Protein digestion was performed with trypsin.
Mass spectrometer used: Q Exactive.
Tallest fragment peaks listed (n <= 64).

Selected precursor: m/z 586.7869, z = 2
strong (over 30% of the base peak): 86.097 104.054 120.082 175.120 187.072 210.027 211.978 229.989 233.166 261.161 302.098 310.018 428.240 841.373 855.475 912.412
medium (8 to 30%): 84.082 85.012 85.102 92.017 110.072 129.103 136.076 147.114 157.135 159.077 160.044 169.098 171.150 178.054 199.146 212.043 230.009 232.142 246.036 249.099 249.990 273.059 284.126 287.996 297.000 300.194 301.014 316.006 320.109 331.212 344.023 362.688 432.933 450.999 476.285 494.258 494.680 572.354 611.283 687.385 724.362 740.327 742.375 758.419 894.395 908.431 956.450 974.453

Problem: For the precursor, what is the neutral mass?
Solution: 1171.559 Da, calculated as (m/z − 1.00728) × 2.

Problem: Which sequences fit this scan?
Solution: FLATETYDGR (0.90)

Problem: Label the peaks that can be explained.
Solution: 175.120 y_1; 232.142 y_2; 611.283 y_5; 740.327 y_6; 841.373 y_7; 912.412 y_8; 261.161 b_2; 894.395 y_8-H2O; 233.166 a_2; 86.097 imm(L/I); 120.082 imm(F); 136.076 imm(Y)
Probably mixed in: GEMPADQLGVR/2 at m/z 586.79, with 187.072 b_2; 331.212 y_3; 572.354 y_5; 687.385 y_6; 758.419 y_7; 855.475 y_8